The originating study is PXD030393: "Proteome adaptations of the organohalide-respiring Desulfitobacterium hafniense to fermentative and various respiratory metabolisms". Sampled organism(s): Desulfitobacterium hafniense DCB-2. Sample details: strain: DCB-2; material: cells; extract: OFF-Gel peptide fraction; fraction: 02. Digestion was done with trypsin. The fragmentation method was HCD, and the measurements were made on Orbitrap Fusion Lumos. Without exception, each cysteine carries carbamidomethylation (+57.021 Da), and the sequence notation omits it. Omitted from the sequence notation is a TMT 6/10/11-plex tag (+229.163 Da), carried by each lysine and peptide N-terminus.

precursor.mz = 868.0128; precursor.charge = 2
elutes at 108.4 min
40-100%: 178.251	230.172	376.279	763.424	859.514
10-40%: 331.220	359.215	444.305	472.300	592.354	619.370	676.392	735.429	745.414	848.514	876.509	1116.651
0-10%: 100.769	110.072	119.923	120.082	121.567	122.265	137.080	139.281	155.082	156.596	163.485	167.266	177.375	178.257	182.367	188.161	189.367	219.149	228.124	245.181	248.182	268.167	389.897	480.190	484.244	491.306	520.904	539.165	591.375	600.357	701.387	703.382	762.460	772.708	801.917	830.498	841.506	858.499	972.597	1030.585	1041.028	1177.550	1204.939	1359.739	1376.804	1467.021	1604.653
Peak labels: y6 = 859.514, tag ion = 230.172, b5 = 763.424, y1 = 376.279, b1 = 359.215, b2 = 472.300, a5 = 735.429, b4 = 676.392, b5-H2O = 745.414, b6 = 876.509, b3 = 619.370, a1 = 331.220, a6 = 848.514, y3 = 592.354, a2 = 444.305, y9 = 1116.651, PGITD internal = 484.244, y2 = 491.306, a3 = 591.375, b8 = 1030.585, y7 = 972.597, y5 = 762.460, IPG internal = 268.167, y6-H2O = 841.506, PG internal = 155.082, b6-H2O = 858.499, b11 = 1359.739, Imm-F = 120.082, y11 = 1376.804
Sequences that fit: {"ELFGSIPGITDK": 0.99}
PTMs: only the fixed ones
Precursor error: +8.1 ppm
Share of listed intensity explained: 77%
Protein match: Anaerobic ribonucleoside-triphosphate reductase (Dhaf_0351, B8G1P5)
Protein positions: 632-643
Organism: Desulfitobacterium hafniense
Residues whose order the peaks leave open: none